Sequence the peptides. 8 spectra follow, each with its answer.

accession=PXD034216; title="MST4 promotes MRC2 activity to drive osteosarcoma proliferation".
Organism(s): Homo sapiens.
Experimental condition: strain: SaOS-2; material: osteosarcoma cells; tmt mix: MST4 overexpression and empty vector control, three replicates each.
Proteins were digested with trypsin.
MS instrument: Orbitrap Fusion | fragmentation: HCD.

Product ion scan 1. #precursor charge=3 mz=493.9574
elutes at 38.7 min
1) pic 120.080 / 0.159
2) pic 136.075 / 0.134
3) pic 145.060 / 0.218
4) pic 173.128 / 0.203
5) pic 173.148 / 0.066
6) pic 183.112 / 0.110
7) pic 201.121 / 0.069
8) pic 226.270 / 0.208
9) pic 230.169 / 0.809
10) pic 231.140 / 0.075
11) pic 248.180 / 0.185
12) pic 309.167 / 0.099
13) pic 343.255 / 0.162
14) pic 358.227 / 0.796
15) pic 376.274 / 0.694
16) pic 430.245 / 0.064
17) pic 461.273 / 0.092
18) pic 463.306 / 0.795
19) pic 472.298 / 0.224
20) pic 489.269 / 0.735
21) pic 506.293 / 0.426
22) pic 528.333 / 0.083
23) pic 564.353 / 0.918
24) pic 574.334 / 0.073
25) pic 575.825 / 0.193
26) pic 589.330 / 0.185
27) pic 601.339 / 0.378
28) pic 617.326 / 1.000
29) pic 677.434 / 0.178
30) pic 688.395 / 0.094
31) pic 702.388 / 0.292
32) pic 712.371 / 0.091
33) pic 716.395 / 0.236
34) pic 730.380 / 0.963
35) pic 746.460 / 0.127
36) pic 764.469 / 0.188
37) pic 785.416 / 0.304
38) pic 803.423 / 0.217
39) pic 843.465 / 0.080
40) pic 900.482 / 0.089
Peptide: [+229.1629]-QMQVSLTSK[+229.1629]
Certainty: 99%
Chemical formula: C58[13C]8H116N14[15N]2O19S
Precursor error: -1.9 ppm
Cleavages seen: 8 of 8
Peak annotations:
y1+ +K[+229.1629]	376.27
y2+ +S	463.31
y3+ +T	564.35
y4+ +L	677.43
y5+ +S	764.47
b1+ +[+229.1629]-Q	358.23
b2+ +M	489.27
b3+ +Q	617.33
b4+ +V	716.40
b5+ +S	803.42
y5-H2O+	746.46
b5-H2O+	785.42
a2+	461.27
a3+	589.33
a4+	688.40
int SL-CO	173.13
int SL-H2O	183.11
int SL	201.12
whole tag	230.17

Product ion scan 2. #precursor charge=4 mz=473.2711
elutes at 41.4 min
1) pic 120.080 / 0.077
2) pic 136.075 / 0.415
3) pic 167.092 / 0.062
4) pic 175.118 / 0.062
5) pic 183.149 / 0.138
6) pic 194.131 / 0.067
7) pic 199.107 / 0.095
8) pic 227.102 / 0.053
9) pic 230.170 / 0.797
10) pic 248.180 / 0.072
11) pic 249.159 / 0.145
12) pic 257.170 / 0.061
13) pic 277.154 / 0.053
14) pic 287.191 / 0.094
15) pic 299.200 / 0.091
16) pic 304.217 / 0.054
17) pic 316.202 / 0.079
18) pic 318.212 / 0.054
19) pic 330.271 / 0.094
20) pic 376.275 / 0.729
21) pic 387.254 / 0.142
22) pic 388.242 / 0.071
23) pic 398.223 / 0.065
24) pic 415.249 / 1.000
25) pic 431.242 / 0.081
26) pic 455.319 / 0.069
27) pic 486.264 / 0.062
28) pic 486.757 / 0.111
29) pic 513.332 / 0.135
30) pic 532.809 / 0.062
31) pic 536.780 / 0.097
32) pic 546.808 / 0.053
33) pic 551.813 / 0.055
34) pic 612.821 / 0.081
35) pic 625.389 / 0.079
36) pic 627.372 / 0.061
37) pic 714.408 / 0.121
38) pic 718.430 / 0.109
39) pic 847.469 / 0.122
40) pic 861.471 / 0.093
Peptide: [+229.1629]-GQPIYIQFSNHK[+229.1629]
Certainty: 99%
Chemical formula: C82[13C]8H138N20[15N]2O22
Precursor error: -0.6 ppm
Cleavages seen: 9 of 11
Peak annotations:
y1+ +K[+229.1629]	376.28
y2+ +H	513.33
y2++	257.17
y3+ +N	627.37
y4+ +S	714.41
y5+ +F	861.47
y5++	431.24
y7++ +IQ	551.81
b1+ +[+229.1629]-G	287.19
b2+ +Q	415.25
b4+ +PI	625.39
y6-H2O++	486.26
y6-NH3++	486.76
b2-NH3+	398.22
a2+	387.25
int IY-CO	249.16
int IY	277.15
F immonium	120.08
Y immonium	136.08
whole tag	230.17

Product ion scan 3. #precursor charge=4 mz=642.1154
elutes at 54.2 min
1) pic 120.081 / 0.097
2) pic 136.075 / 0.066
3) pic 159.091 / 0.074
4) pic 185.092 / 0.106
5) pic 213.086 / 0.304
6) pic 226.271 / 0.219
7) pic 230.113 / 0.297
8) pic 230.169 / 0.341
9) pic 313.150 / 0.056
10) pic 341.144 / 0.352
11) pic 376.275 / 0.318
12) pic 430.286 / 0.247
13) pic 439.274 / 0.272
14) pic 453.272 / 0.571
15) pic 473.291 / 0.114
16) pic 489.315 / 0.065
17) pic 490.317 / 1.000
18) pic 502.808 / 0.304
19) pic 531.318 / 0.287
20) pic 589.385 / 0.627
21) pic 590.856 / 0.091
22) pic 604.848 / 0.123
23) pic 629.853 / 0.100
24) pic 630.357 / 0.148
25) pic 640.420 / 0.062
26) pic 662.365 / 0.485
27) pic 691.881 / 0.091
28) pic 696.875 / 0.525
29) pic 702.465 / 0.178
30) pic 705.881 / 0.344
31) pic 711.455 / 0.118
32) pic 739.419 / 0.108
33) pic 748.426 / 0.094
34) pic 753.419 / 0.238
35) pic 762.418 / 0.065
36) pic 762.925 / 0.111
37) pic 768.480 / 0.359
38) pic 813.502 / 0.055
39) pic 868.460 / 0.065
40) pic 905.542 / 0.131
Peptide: [+229.1629]-TVPLAGHVGFDSLPDQLVNK[+229.1629]
Certainty: 99%
Chemical formula: C111[13C]8H191N27[15N]2O33
Precursor error: -1.7 ppm
Cleavages seen: 16 of 19
Peak annotations:
y1+ +K[+229.1629]	376.28
y2+ +N	490.32
y3+ +V	589.39
y4+ +L	702.47
b2+ +[+229.1629]-TV	430.29
b4+ +PL	640.42
b5+ +A	711.46
b6+ +G	768.48
b7+ +H	905.54
b7++	453.27
b8++ +V	502.81
b9++ +G	531.32
b10++ +F	604.85
b11++ +D	662.37
b12++ +S	705.88
b13++ +L	762.42
b15++ +PD	868.46
y5-NH3+	813.50
b12-H2O++	696.88
b13-H2O++	753.42
int PD-CO	185.09
int PD	213.09
int PDQ	341.14
F immonium	120.08
whole tag	230.17
b13++ M+1	762.93

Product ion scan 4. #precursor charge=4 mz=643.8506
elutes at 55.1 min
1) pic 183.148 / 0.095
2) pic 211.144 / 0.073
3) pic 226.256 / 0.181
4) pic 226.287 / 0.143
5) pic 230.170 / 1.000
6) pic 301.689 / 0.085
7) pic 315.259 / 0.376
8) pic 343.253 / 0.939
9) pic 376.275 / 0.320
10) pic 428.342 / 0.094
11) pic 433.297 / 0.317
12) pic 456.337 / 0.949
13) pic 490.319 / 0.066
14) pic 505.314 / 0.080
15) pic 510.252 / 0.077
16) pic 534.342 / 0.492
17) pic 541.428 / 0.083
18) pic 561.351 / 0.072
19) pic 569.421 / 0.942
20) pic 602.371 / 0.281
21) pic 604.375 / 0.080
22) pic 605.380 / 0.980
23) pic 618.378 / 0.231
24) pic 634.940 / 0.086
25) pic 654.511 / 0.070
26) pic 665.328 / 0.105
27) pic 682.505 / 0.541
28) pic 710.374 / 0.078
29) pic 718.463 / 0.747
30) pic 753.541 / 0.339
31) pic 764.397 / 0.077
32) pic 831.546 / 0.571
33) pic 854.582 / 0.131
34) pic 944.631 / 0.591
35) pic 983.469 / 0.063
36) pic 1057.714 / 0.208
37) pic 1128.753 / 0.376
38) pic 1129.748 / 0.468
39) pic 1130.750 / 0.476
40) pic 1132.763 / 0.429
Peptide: [+229.1629]-FC[+57.0215]QVNTGPLPLLGQSEPEK[+229.1629]
Certainty: 90%
Chemical formula: C109[13C]8H188N26[15N]2O34S
Precursor error: -1.5 ppm
Cleavages seen: 5 of 18
Peak annotations:
y1+ +K[+229.1629]	376.28
y2+ +E	505.31
y3+ +P	602.37
y3++	301.69
b3+ +[+229.1629]-FC[+57.0215]Q	665.33
b4+ +V	764.40
whole tag	230.17

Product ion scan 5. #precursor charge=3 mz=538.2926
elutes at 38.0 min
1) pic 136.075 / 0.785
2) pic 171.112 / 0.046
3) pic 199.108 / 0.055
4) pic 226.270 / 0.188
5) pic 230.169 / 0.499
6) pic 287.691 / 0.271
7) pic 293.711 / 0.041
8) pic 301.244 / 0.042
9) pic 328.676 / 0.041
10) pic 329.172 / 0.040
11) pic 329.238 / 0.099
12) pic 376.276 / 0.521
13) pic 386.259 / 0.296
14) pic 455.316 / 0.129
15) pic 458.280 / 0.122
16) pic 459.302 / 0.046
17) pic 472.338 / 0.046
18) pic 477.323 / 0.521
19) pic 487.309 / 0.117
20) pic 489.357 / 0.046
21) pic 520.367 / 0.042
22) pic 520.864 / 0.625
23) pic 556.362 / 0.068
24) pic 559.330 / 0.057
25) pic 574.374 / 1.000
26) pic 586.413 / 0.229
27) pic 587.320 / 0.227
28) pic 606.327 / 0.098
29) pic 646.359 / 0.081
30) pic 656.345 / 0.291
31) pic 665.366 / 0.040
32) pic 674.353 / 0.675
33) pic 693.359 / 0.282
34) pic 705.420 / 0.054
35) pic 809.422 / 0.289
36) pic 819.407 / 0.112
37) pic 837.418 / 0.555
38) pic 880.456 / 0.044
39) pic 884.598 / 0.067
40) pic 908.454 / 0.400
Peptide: [+229.1629]-VEESYAMPTK[+229.1629]
Certainty: 99%
Chemical formula: C66[13C]8H119N13[15N]2O22S
Precursor error: -1.5 ppm
Cleavages seen: 9 of 9
Peak annotations:
y1+ +K[+229.1629]	376.28
y2+ +T	477.32
y3+ +P	574.37
y3++	287.69
y4+ +M	705.42
b1+ +[+229.1629]-V	329.24
b2+ +E	458.28
b3+ +E	587.32
b4+ +S	674.35
b5+ +Y	837.42
b6+ +A	908.45
y3-H2O+	556.36
b4-H2O+	656.35
b5-H2O+	819.41
a1+	301.24
a3+	559.33
a4+	646.36
a5+	809.42
a6+	880.46
int PT-CO	171.11
int PT	199.11
Y immonium	136.08
whole tag	230.17

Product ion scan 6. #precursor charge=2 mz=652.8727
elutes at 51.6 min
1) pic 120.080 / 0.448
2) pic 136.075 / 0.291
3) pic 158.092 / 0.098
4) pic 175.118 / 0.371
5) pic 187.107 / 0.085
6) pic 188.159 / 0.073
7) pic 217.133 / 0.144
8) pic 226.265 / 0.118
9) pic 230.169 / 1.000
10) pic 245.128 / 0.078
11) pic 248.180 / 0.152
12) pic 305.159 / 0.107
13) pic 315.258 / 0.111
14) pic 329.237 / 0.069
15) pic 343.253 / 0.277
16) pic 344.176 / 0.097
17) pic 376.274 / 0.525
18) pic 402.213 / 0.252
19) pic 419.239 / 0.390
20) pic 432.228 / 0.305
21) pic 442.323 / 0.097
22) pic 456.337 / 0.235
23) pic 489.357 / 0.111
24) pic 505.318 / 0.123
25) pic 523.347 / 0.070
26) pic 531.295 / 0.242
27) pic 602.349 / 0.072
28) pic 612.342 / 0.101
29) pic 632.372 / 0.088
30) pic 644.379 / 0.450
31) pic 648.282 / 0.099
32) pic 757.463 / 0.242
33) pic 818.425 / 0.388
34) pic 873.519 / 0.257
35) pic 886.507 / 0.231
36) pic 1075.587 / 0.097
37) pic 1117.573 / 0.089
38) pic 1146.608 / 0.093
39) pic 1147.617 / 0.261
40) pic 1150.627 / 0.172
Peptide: [+229.1629]-SDVLLEPFR
Certainty: 99%
Chemical formula: C57[13C]4H98N13[15N]O17
Precursor error: -2.3 ppm
Cleavages seen: 6 of 8
Peak annotations:
y1+ +R	175.12
y3+ +PF	419.24
y7+	873.52
b2+ +[+229.1629]-SD	432.23
b3+ +V	531.30
b4+ +L	644.38
b5+ +L	757.46
b6+ +E	886.51
y1-NH3+	158.09
y2-NH3+	305.16
y3-NH3+	402.21
F immonium	120.08
whole tag	230.17

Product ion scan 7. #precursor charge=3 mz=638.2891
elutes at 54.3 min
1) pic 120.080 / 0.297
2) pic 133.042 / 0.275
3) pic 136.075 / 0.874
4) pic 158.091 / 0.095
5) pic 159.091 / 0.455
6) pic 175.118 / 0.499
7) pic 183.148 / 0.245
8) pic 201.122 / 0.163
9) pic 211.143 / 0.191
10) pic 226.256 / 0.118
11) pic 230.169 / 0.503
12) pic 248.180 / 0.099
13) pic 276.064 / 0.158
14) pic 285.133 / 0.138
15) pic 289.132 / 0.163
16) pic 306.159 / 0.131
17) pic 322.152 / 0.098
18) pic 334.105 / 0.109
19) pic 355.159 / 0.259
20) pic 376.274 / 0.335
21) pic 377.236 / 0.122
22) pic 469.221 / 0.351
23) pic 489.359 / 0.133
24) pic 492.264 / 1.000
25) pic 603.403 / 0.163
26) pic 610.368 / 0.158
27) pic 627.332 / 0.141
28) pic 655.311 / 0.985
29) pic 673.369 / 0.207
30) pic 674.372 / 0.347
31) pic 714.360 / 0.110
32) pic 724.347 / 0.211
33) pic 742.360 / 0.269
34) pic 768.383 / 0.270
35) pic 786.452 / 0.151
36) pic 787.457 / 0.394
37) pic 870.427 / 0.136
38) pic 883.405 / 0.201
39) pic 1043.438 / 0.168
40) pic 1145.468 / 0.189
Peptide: [+229.1629]-FDYSQC[+57.0215]DIWYMR
Certainty: 99%
Chemical formula: C84[13C]4H122N19[15N]O24S2
Precursor error: -1.7 ppm
Cleavages seen: 9 of 11
Peak annotations:
y1+ +R	175.12
y2+ +M	306.16
y3+ +Y	469.22
y5+ +IW	768.38
y6+ +D	883.41
y7+ +C[+57.0215]	1043.44
b1+ +[+229.1629]-F	377.24
b2+ +D	492.26
b4+ +YS	742.36
b5+ +Q	870.43
b7+ +C[+57.0215]D	1145.47
y1-NH3+	158.09
y2-NH3+	289.13
b4-H2O+	724.35
a3+	627.33
a4+	714.36
int C[+57.0215]D	276.06
F immonium	120.08
C(cam) immonium	133.04
Y immonium	136.08
W immonium	159.09
whole tag	230.17

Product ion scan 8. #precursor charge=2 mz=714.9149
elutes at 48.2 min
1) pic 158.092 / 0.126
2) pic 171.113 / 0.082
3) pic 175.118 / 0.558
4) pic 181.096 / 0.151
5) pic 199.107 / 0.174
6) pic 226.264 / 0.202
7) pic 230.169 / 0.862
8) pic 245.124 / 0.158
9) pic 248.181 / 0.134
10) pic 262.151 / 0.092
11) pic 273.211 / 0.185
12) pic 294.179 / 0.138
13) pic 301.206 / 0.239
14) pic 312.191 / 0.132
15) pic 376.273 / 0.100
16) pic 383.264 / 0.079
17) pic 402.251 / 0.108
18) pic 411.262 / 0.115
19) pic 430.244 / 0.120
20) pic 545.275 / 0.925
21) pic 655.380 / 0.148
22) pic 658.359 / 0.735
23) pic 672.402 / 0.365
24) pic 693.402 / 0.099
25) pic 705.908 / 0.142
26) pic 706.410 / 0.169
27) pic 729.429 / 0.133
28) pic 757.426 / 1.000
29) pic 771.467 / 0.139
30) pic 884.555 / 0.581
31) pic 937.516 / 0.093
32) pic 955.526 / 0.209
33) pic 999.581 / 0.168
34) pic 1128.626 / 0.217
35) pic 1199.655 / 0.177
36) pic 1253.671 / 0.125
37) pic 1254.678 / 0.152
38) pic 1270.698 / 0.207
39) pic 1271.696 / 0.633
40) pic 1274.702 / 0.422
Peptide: [+229.1629]-AEDLVPTLVSR
Certainty: 99%
Chemical formula: C60[13C]4H110N15[15N]O20
Precursor error: -2.4 ppm
Cleavages seen: 8 of 10
Peak annotations:
y1+ +R	175.12
y2+ +S	262.15
y6+	672.40
y7+ +V	771.47
y8+ +L	884.56
y9+ +D	999.58
y10+ +E	1128.63
b1+ +[+229.1629]-A	301.21
b2+ +E	430.24
b3+ +D	545.28
b4+ +L	658.36
b5+ +V	757.43
b7+ +PT	955.53
y1-NH3+	158.09
y2-NH3+	245.12
y6-NH3+	655.38
b7-H2O+	937.52
a1+	273.21
a2+	402.25
a5+	729.43
precursor-H2O++	705.91
int PT-CO	171.11
int PT-H2O	181.10
int PT	199.11
int PTL-H2O	294.18
int PTL	312.19
int LVPT	411.26
whole tag	230.17
precursor-H2O++ M+1	706.41